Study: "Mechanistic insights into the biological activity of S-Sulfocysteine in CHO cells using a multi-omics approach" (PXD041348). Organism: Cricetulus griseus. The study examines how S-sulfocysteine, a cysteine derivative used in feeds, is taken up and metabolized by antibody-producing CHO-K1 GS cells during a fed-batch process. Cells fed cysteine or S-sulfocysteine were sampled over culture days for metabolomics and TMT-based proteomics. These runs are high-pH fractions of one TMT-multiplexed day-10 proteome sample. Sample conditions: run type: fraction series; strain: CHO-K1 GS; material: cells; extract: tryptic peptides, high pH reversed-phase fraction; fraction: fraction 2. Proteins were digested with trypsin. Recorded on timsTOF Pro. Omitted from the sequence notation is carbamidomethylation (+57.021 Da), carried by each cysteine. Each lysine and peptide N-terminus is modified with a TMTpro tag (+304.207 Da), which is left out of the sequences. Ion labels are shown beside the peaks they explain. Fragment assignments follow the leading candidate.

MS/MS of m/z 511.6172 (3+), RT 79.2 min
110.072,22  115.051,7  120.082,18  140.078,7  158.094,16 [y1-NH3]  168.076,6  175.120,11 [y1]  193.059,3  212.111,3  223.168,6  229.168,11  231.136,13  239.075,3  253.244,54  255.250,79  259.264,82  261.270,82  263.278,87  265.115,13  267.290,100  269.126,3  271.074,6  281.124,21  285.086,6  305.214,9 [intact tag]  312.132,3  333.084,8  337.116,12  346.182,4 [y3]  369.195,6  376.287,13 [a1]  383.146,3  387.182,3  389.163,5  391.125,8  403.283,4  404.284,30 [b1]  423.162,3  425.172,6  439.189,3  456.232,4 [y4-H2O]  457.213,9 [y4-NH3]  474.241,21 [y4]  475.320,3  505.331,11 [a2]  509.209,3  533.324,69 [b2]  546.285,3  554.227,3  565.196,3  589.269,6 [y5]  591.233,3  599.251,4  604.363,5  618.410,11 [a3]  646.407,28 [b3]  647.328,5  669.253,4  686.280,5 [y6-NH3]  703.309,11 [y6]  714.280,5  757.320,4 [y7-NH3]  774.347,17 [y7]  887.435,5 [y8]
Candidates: {"VEIIANDQGNR": "secure"}
Mods: only the fixed ones | Calculated mass: 1531.8279 Da | Matched intensity: 28% | Bond coverage: 9 of 10 | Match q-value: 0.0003 | Observed mass: 1531.830 Da